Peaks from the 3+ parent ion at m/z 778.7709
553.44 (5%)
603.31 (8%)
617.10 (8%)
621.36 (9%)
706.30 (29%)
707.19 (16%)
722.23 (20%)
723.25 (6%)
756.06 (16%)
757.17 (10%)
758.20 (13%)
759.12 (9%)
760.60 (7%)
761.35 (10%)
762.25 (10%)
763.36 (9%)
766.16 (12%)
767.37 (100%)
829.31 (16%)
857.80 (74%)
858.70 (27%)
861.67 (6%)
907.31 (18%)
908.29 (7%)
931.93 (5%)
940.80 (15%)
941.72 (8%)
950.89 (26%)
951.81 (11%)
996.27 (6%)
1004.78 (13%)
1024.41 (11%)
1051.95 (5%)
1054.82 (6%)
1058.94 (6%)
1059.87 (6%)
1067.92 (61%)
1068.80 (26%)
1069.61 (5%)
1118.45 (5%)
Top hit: VTSFSVGTLPLPEKDVLQYIK (prob. 0.99)
PTMs: none; Calculated mass: 2333.2882 Da; Matched intensity: 39%; Bond coverage: 8 of 20; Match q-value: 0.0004; Neutral mass: 2333.291 Da; Order not fixed by the main ion series: V1-T2, T8-L9, P10-L11, P12-K21
Labelled peaks:
y10²⁺: 617.10
y12²⁺: 722.23
y14²⁺: 829.31
y15²⁺: 857.80
y16²⁺: 907.31
y17²⁺: 950.89
y18²⁺: 1024.41
y19²⁺: 1067.92
b6: 621.36
b6-H2O: 603.31
b8-H2O: 761.35

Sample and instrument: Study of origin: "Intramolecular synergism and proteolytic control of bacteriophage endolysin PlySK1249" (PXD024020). Species listed for the study: Streptococcus agalactiae FSL S3-026 and Streptococcus dysgalactiae subsp. equisimilis SK1249. Proteins were cut into peptides with trypsin. MS2 resolution: low (0.5 m/z tolerance).